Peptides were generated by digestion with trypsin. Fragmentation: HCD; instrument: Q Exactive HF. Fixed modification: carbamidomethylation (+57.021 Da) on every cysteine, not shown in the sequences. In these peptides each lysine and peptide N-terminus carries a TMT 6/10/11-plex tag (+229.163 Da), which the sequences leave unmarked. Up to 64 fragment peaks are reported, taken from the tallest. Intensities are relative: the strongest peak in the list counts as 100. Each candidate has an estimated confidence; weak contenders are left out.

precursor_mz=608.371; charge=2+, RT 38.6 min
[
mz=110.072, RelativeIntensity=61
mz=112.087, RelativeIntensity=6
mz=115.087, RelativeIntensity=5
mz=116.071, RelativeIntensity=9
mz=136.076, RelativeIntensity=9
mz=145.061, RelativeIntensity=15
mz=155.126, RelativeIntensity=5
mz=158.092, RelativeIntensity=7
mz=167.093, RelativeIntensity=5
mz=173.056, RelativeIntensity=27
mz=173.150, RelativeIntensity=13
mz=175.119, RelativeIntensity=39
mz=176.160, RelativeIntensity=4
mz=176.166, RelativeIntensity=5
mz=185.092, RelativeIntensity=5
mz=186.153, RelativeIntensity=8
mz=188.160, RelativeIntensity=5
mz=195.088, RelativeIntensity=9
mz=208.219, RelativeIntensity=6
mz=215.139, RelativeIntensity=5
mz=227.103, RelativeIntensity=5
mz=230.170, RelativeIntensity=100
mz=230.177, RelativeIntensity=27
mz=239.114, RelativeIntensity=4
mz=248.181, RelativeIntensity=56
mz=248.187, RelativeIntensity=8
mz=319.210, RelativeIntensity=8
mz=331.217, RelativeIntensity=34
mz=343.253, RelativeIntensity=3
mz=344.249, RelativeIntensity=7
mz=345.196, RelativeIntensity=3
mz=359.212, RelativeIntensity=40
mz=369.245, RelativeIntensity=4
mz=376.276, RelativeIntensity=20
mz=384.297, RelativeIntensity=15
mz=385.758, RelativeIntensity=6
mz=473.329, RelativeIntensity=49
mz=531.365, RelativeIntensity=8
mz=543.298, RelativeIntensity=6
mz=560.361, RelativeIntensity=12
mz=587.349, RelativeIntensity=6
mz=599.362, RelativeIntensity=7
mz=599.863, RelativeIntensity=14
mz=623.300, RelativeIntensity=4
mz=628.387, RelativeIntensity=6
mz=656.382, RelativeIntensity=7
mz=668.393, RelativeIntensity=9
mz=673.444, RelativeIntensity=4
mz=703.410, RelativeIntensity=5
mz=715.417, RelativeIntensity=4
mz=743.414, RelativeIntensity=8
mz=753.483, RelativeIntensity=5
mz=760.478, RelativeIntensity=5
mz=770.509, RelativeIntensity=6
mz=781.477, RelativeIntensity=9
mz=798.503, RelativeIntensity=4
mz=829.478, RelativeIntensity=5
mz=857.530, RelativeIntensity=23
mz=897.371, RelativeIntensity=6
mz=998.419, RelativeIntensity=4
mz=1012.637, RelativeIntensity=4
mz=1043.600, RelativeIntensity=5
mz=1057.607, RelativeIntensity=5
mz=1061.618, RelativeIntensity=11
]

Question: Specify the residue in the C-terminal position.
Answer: Lysine [K].

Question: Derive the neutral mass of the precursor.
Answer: 1214.727 Da [(m/z − 1.00728) × 2].

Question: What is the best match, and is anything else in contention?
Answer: EPSLSPK, 0.99

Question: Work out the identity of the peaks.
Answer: 230.170 tag ion | 331.217 a1+ | 359.212 b1+ | 376.276 y1+ | 473.329 y2+ | 543.298 b3+ | 560.361 y3+ | 599.362 p-H2O++ | 599.863 p-NH3++ | 628.387 a4+ | 656.382 b4+ | 673.444 y4+ | 715.417 a5+ | 743.414 b5+ | 760.478 y5+ | 857.530 y6+

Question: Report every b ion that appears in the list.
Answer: b1, b3, b4 and b5.

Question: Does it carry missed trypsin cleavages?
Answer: None were missed.

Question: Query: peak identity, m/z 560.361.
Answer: mz=560.361; ion=y3+; description=the last 3 residues (SPK), charge 1+

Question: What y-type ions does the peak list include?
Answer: y1, y2, y3, y4, y5 and y6.